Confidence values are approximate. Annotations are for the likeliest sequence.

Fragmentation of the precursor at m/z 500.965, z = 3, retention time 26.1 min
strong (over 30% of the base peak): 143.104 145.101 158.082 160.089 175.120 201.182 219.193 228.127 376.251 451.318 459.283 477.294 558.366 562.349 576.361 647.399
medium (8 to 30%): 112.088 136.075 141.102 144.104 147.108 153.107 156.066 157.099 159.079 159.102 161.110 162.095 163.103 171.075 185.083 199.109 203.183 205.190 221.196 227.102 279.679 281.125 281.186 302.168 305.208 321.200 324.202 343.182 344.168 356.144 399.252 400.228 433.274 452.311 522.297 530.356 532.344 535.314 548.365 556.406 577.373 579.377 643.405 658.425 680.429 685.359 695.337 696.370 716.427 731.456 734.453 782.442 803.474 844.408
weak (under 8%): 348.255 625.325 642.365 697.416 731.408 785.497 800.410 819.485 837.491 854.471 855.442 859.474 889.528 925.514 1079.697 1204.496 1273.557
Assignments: {"y1 +K[+304.2054]": 451.318, "y2 +Q": 579.377, "y3 +T": 680.429, "y6 +ASS": 925.514, "b1 +[+304.2054]-A": 376.251, "b2 +T": 477.294, "b3 +V": 576.361, "b4 +A": 647.399, "y2-NH3": 562.349, "b2-H2O": 459.283, "b3-H2O": 558.366, "b5-H2O": 716.427, "a1": 348.255, "a3": 548.365}
Sequences that fit:
1. [+304.2054]-ATVASSTQK[+304.2054], 99%
Modifications: an iTRAQ 8-plex tag on the N-terminus and an iTRAQ 8-plex tag on K9 | Chemical formula: C50[13C]14H113N17[15N]2O21 | Monoisotopic mass: 1499.8769 Da | Bond coverage: 7 of 8 | Precursor neutral mass: 1499.873 Da | Order taken from the database: none

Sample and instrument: Sample origin: Homo sapiens. Sample conditions: strain: Calu-3; material: cells. Peptides were produced with trypsin as the protease. These spectra were measured on TripleTOF 5600.